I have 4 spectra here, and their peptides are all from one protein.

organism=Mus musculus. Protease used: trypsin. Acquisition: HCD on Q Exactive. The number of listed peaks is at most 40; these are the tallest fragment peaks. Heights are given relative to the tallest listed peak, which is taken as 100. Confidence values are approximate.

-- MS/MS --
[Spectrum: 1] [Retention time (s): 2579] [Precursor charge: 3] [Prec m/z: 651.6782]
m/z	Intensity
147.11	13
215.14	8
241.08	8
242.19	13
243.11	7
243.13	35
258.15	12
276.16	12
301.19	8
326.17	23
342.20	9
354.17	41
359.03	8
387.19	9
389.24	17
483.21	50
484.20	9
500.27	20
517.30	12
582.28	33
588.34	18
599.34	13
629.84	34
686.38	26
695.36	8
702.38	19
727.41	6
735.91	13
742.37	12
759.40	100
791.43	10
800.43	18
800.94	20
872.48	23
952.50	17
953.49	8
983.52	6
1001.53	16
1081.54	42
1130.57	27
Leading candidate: (pyro)-QEIEVLKEEIGNAQLEK [99%]
Annotated peaks: 147.11 is y1, 215.14 is internal-EI-CO, 241.08 is b2, 242.19 is internal-LK, 243.11 is internal-GNA, 243.13 is internal-EI, 258.15 is y2-H2O, 276.16 is y2, 326.17 is a3, 342.20 is internal-IEV, 354.17 is b3, 387.19 is internal-KEE, 389.24 is y3, 483.21 is b4, 500.27 is y4-NH3, 517.30 is y4, 582.28 is b5, 588.34 is y5, 629.84 is y11++, 686.38 is y12++, 695.36 is b6, 702.38 is y6, 727.41 is y13-NH3++, 735.91 is y13++, 742.37 is y7-NH3, 759.40 is y7, 791.43 is y14-H2O++, 800.43 is y14++, 800.94 is y14++ M+1, 872.48 is y8, 952.50 is b8, 983.52 is y9-H2O, 1001.53 is y9, 1081.54 is b9, 1130.57 is y10

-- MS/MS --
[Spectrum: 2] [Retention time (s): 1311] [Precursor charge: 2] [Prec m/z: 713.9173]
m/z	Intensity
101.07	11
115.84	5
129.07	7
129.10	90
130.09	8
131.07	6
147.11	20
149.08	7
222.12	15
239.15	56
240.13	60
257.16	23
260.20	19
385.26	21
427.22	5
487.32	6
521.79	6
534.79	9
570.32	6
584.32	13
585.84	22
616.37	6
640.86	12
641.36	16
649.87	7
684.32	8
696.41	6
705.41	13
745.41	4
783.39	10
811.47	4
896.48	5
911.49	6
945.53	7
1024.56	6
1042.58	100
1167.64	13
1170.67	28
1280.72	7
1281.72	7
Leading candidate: KQKPSLEEQVIK [99%]
Annotated peaks: 101.07 is imm. Q, 129.10 is y1-H2O, 130.09 is y1-NH3, 147.11 is y1, 239.15 is b2-H2O, 240.13 is b2-NH3, 257.16 is b2, 260.20 is y2, 385.26 is b3, 427.22 is internal-PSLE, 487.32 is y4, 521.79 is y9++, 534.79 is b9++, 584.32 is b10++, 585.84 is y10++, 616.37 is y5, 640.86 is b11++, 641.36 is y11-NH3++, 649.87 is y11++, 684.32 is internal-PSLEEQ, 705.41 is parent-NH3++, 745.41 is y6, 811.47 is b7, 945.53 is y8, 1042.58 is y9, 1167.64 is b10, 1170.67 is y10, 1280.72 is b11, 1281.72 is y11-NH3

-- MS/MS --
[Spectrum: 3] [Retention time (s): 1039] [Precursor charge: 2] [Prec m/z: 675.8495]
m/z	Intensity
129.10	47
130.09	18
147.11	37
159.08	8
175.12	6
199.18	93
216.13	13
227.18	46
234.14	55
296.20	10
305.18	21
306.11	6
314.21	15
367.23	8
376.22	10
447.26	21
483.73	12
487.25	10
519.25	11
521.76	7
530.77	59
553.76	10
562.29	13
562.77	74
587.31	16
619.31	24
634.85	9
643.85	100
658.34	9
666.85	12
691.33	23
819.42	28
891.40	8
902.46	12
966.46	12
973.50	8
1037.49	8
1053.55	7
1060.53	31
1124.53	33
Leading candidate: LLSAM(ox)KEDAAASK [99%]
Annotated peaks: 129.10 is y1-H2O, 130.09 is y1-NH3, 147.11 is y1, 159.08 is internal-SA, 199.18 is a2, 216.13 is y2-H2O, 227.18 is b2, 234.14 is y2, 296.20 is b3-H2O, 305.18 is y3, 306.11 is internal-SAM(ox), 314.21 is b3, 367.23 is b4-H2O, 376.22 is y4, 447.26 is y5, 483.73 is y9++, 487.25 is y10-CH4SO++, 519.25 is y10++, 530.77 is y11-CH4SO++, 553.76 is y11-H2O++, 562.29 is y6, 562.77 is y11++, 587.31 is y12-CH4SO++, 619.31 is y12++, 643.85 is parent-CH4SO++, 666.85 is parent-H2O++, 691.33 is y7, 819.42 is y8, 902.46 is y9-CH4SO, 966.46 is y9, 973.50 is y10-CH4SO, 1037.49 is y10, 1053.55 is b11-CH4SO, 1060.53 is y11-CH4SO, 1124.53 is y11

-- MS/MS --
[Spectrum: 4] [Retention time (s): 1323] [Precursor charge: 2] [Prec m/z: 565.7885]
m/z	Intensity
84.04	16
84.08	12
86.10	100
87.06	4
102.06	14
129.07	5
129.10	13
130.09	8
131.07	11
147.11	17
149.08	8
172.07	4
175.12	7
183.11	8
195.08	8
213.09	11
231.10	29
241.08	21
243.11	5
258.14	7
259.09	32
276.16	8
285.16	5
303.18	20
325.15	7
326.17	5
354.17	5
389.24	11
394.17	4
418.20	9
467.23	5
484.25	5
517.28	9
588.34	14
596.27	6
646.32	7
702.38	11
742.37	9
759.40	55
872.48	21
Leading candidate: EEIGNAQLEK [99%]
Annotated peaks: 84.04 is imm. E-H2O, 84.08 is imm. K-NH3, 86.10 is imm. L/I, 87.06 is imm. N, 102.06 is a1, 129.10 is y1-H2O, 130.09 is y1-NH3, 147.11 is y1, 172.07 is internal-GN, 231.10 is a2, 241.08 is b2-H2O, 243.11 is internal-GNA, 258.14 is y2-H2O, 259.09 is b2, 276.16 is y2, 285.16 is internal-IGN, 389.24 is y3, 588.34 is y5, 596.27 is b6-H2O, 702.38 is y6, 742.37 is y7-NH3, 759.40 is y7, 872.48 is y8

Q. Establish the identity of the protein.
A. Kinectin (Ktn1, Q61595).

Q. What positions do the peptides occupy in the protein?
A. KQKPSLEEQVIK (120-131), LLSAMKEDAAASK (343-355), QEIEVLKEEIGNAQLEK (839-855), EEIGNAQLEK (846-855).

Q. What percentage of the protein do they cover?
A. Coverage 3% (42/1327 residues).